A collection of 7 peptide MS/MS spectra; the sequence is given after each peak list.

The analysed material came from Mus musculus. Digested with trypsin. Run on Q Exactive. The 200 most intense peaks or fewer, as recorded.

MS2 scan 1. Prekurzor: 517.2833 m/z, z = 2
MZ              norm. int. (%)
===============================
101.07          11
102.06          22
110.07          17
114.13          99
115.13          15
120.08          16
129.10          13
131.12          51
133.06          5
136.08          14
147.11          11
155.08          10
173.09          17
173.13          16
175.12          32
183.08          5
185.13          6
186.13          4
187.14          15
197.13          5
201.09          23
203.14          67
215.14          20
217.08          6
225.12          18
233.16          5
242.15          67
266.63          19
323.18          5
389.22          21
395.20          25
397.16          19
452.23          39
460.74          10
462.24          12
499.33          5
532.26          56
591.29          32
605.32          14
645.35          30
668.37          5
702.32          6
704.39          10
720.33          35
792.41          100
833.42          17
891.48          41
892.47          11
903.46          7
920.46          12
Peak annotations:
101.07	Imm-Q
110.07	Imm-H
120.08	Imm-F
136.08	Imm-Y
175.12	y1
225.12	b2-NH3
242.15	b2
266.63	y4²⁺
323.18	y5²⁺
389.22	b3
395.20	y3
452.23	y7-NH3²⁺
460.74	y7²⁺
532.26	y4
645.35	y5
792.41	y6
903.46	y7-NH3
920.46	y7
Peptide candidates:
1) LQFIHGYR: 99%
Elemental formula: C49H72N14O11
Monoisotopic mass: 1032.5505 Da
Explained intensity: 45%
From protein: Echinoderm microtubule-associated protein-like 6 (Eml6, Q5SQM0)

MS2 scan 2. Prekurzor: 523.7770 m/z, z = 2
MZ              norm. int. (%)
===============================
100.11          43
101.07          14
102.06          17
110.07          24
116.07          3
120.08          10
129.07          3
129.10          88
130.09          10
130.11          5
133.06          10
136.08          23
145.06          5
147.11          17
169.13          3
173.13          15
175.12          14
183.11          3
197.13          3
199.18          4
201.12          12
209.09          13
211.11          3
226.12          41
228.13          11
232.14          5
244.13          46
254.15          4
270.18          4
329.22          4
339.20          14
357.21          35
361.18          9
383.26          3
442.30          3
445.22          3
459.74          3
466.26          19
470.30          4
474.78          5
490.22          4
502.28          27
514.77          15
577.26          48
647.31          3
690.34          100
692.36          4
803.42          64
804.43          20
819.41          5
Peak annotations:
102.06	Imm-E
173.13	internal LS-CO
175.12	y1
183.11	internal LS-H2O
201.12	internal LS
226.12	b2-H2O
232.14	y2
244.13	b2
329.22	a3
339.20	b3-H2O
357.21	b3
361.18	y3
442.30	a4
466.26	y8²⁺
470.30	b4
490.22	y4
514.77	parent-H2O²⁺
577.26	y5
690.34	y6
803.42	y7
804.43	y7 iso1
Peptide candidates:
1) DKILSEEGR: 99%
Elemental formula: C43H75N13O17
Monoisotopic mass: 1045.5404 Da
Explained intensity: 58%
From protein: Voltage-gated potassium channel subunit beta-2 (Kcnab2, P62482)

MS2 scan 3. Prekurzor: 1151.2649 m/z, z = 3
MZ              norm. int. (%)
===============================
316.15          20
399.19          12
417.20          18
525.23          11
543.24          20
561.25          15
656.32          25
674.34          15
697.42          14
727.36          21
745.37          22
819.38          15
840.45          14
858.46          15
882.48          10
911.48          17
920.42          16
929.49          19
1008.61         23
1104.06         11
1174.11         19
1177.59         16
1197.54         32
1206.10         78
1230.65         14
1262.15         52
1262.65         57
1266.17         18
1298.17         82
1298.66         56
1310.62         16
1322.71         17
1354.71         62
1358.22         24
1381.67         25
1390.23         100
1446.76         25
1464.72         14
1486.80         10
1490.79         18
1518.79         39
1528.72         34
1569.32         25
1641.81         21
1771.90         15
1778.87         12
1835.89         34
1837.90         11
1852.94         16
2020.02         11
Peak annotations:
316.15	b3
399.19	b4-H2O
417.20	b4
543.24	b6-H2O
561.25	b6
656.32	b7-H2O
674.34	b7
727.36	b8-H2O
745.37	b8
819.38	y8
840.45	b9-H2O
858.46	b9
911.48	b10-H2O
920.42	y9
929.49	b10
1197.54	y11
1262.15	y24²⁺
1262.65	y24²⁺ iso1
1310.62	y12
1381.67	y13
1464.72	y14-CH4SO
1528.72	y14
1641.81	y15
1771.90	y17-CH4SO
1778.87	y16
1835.89	y17
2020.02	y19
Peptide candidates:
1) TDVTGSIALAIGFSVAIGHLFAINYTGASM(ox)NPAR: 99%
Elemental formula: C154H243N41O47S
Monoisotopic mass: 3450.7606 Da
Explained intensity: 46%

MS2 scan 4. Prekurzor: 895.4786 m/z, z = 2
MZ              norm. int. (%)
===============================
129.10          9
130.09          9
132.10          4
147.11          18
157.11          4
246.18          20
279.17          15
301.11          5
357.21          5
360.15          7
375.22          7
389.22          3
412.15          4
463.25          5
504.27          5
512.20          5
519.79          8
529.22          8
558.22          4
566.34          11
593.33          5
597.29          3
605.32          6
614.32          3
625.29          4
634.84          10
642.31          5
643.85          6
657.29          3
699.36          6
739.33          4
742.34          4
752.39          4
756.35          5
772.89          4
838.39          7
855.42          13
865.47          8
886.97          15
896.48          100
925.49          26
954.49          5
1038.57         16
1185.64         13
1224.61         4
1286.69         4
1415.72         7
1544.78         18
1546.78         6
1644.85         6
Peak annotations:
129.10	y1-H2O
130.09	y1-NH3
147.11	y1
246.18	y2
357.21	y3-H2O
375.22	y3
463.25	b8²⁺
504.27	y4
519.79	b9²⁺
566.34	b5
593.33	b10²⁺
605.32	y5
634.84	b11-H2O²⁺
643.85	b11²⁺
699.36	b12-H2O²⁺
752.39	y6
772.89	b13²⁺
865.47	y7
886.97	parent-NH3²⁺
925.49	b8
1038.57	b9
1185.64	b10
1224.61	y10
1286.69	b11
1415.72	b12
1544.78	b13
Peptide candidates:
1) RPVNVPFDIFTEEVK: 99%
Elemental formula: C83H128N20O24
Monoisotopic mass: 1788.9410 Da
Explained intensity: 52%
From protein: Potassium voltage-gated channel subfamily A member 4 (Kcna4, Q61423)

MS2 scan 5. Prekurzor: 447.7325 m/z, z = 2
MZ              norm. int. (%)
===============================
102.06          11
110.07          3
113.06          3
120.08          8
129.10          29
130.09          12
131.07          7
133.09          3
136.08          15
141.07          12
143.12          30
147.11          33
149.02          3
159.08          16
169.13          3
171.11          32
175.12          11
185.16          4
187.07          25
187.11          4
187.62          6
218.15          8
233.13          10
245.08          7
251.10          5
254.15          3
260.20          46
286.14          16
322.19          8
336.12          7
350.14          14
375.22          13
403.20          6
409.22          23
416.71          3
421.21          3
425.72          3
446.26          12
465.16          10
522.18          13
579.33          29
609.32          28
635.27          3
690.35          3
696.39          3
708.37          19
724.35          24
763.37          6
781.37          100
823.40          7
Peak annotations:
129.10	y1-H2O
130.09	y1-NH3
136.08	Imm-Y
143.12	a2
147.11	y1
159.08	internal AD-CO
171.11	b2
187.07	internal AD
260.20	y2
286.14	b3
336.12	internal GDY
350.14	internal DYA
375.22	y3
465.16	internal DYAD
609.32	y5
635.27	b6
724.35	y6
763.37	y7-H2O
781.37	y7
Peptide candidates:
1) LGDYADLK: 99%
Elemental formula: C40H63N9O14
Monoisotopic mass: 893.4494 Da
Explained intensity: 65%
From protein: Spectrin alpha chain, erythrocytic 1 (Spta1, P08032)

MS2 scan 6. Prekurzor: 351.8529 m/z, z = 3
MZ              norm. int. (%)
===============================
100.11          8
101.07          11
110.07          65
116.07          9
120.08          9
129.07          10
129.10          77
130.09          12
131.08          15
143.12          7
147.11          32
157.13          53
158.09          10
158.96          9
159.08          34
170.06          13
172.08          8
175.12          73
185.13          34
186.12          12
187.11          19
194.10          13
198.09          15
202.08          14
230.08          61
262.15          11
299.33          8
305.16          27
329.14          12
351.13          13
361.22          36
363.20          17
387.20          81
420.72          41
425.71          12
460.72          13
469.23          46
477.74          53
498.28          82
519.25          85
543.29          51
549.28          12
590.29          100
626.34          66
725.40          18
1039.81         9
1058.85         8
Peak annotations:
101.07	Imm-Q
110.07	Imm-H
158.09	y1-NH3
175.12	y1
186.12	a2
305.16	y5-NH3²⁺
329.14	b3
361.22	y3
363.20	y6²⁺
420.72	y7²⁺
469.23	y8-NH3²⁺
477.74	y8²⁺
498.28	y4
626.34	y5
725.40	y6
Peptide candidates:
1) VNDVQHSVR: 99%
Elemental formula: C43H72N16O15
Monoisotopic mass: 1052.5363 Da
Explained intensity: 40%
From protein: Jouberin (Ahi1, E9QP54)

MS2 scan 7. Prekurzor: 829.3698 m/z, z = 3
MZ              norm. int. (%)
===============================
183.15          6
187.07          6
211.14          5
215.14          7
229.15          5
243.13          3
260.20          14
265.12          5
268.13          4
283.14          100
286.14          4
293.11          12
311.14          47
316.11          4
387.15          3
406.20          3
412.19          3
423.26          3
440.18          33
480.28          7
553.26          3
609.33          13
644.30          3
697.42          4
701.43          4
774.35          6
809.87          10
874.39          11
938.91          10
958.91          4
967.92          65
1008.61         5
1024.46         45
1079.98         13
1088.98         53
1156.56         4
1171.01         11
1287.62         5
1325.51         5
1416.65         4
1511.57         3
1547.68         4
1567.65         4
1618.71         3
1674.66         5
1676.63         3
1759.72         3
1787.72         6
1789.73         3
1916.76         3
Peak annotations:
187.07	internal GE
215.14	internal EL-CO
243.13	internal EL
260.20	y2
265.12	internal YE-CO
283.14	a2
293.11	internal YE
311.14	b2
316.11	internal GEE
387.15	internal GEEA
406.20	internal YEL
412.19	a3
423.26	y3
440.18	b3
480.28	y4
553.26	b4
609.33	y5
644.30	y10²⁺
774.35	y12²⁺
809.87	y13²⁺
874.39	y14²⁺
938.91	y15²⁺
958.91	y16-NH3²⁺
1079.98	y18-NH3²⁺
1156.56	y9
1416.65	y11
1547.68	y12
1618.71	y13
Peptide candidates:
1) FYELGEEAMEMFREDEGYIK: 99%
Elemental formula: C111H160N24O37S2
Monoisotopic mass: 2485.0818 Da
Explained intensity: 57%
From protein: Potassium voltage-gated channel subfamily A member 2 (Kcna2, P63141)